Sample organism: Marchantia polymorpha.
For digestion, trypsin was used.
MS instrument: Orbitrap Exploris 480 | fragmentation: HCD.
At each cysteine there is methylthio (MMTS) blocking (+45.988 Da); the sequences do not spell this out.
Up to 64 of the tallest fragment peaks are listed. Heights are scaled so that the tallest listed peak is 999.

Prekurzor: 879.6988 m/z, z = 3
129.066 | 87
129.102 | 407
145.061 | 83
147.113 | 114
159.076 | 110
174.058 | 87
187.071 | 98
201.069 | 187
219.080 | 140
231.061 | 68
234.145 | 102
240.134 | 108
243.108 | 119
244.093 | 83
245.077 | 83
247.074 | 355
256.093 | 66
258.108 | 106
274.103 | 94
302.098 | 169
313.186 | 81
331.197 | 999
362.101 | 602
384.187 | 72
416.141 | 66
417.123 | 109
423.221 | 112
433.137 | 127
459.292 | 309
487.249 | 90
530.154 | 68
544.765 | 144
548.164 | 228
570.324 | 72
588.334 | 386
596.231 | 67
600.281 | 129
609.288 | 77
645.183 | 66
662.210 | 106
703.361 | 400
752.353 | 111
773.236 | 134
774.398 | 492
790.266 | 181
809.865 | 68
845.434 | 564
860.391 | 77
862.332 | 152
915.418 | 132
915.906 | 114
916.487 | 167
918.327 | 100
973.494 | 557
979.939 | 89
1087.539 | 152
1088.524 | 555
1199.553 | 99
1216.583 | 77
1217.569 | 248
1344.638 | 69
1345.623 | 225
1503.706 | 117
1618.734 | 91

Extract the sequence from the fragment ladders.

Precursor record: m/z 879.6988 | charge 3+ | neutral mass 2636.075 Da.

y-ion ladder, read starting at the C-terminus, from H2O plus a proton (19.018):
y1 147.113: +128.095 = K
y2 234.145: +87.032 = S
y3 331.197: +97.052 = P
y4 459.292: +128.095 = K
y5 588.334: +129.042 = E
y6 703.361: +115.027 = D
y7 774.398: +71.037 = A
y8 845.434: +71.036 = A
y ion 973.494: +128.060 = a gap that fits Q, or A + G (order open)
y ion 1088.524: +115.030 = a gap consistent with D
y ion 1217.569: +129.045 = E
y ion 1345.623: +128.054 = a gap that fits Q, or A + G (order open)
What is left from the last y ion to MH+: 1291.46 = residues left unassigned

b series, read from the N-terminus, starting from a proton (1.007):
b2 247.074: +246.067 = a gap that fits C(+45.99) + P, or D + M (order open)
b3 362.101: +115.027 = D
b4 433.137: +71.036 = A
b5 548.164: +115.027 = D
b6 662.210: +114.046 = N
b7 790.266: +128.056 = Q
b8 918.327: +128.061 = Q

Joining the ladders at b 918.327 and y 1345.623: 374.14 = residues left unassigned

That gives <246.067>DADNQQ<374.14><128.054>E<115.030><128.060>AADEKPSK; these steps do not settle the rest.

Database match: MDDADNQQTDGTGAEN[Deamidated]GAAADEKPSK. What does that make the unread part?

246.067 = MD (calculated 246.067)
374.14 = TDGT (calculated 374.144)
128.054 = GA (calculated 128.059)
115.030 = N[Deamidated] (calculated 115.027)
128.060 = GA (calculated 128.059)
The whole peptide comes to 2636.078 Da, against 2636.075 measured.

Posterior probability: 99%
Peaks accounted for:
| m/z | ion |
|---|---|
| 129.066 | int(GA) |
| 129.102 | y1-H2O |
| 147.113 | y1 |
| 159.076 | int(GT) |
| 187.071 | int(DA) |
| 219.080 | a2 |
| 231.061 | int(DD) |
| 234.145 | y2 |
| 243.108 | int(NQ) |
| 244.093 | int(N[Deamidated]GA) |
| 245.077 | int(EN[Deamidated]) |
| 247.074 | b2 |
| 256.093 | int(TDG-H2O) |
| 258.108 | int(GAE) |
| 274.103 | int(TDG) |
| 302.098 | int(DDA) |
| 313.186 | y3-H2O |
| 331.197 | y3 |
| 362.101 | b3 |
| 416.141 | int(DADN) |
| 417.123 | int(DDAD) |
| 423.221 | y8++ |
| 433.137 | b4 |
| 459.292 | y4 |
| 487.249 | y10++ |
| 530.154 | b5-H2O |
| 544.765 | y11++ |
| 548.164 | b5 |
| 570.324 | y5-H2O |
| 588.334 | y5 |
| 600.281 | y12-H2O++ |
| 609.288 | y12++ |
| 645.183 | b6-NH3 |
| 662.210 | b6 |
| 703.361 | y6 |
| 752.353 | y16++ |
| 773.236 | b7-NH3 |
| 774.398 | y7 |
| 790.266 | b7 |
| 809.865 | y17++ |
| 845.434 | y8 |
| 860.391 | y18++ |
| 915.418 | y19-H2O++ |
| 915.906 | y19-NH3++ |
| 918.327 | b8 |
| 973.494 | y10 |
| 979.939 | y20-NH3++ |
| 1088.524 | y11 |
| 1199.553 | y12-H2O |
| 1217.569 | y12 |
| 1345.623 | y14 |